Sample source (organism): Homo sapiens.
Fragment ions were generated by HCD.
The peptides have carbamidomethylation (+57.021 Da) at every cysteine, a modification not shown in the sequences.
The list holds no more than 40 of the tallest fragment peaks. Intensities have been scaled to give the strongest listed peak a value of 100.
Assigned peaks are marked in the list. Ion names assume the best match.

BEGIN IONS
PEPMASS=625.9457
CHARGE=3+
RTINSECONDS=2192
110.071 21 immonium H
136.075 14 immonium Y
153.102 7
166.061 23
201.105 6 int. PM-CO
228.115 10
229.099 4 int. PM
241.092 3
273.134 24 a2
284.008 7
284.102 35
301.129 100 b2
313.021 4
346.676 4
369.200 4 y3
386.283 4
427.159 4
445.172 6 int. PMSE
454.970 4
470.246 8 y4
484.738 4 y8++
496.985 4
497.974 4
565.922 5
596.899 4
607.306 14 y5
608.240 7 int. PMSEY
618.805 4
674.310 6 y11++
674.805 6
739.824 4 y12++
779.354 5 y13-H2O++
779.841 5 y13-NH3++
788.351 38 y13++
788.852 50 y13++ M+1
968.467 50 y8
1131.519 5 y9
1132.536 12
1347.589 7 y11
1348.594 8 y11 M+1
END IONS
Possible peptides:
  YHPMSEYPTYHTHGR [confident, 99%]
Calculated monoisotopic mass: 1874.8159 Da
Organism: Homo sapiens
Measured neutral mass: 1874.815 Da
Residues the ladder does not order: Y1-H2, S5-E6, P8-Y10, H13-R15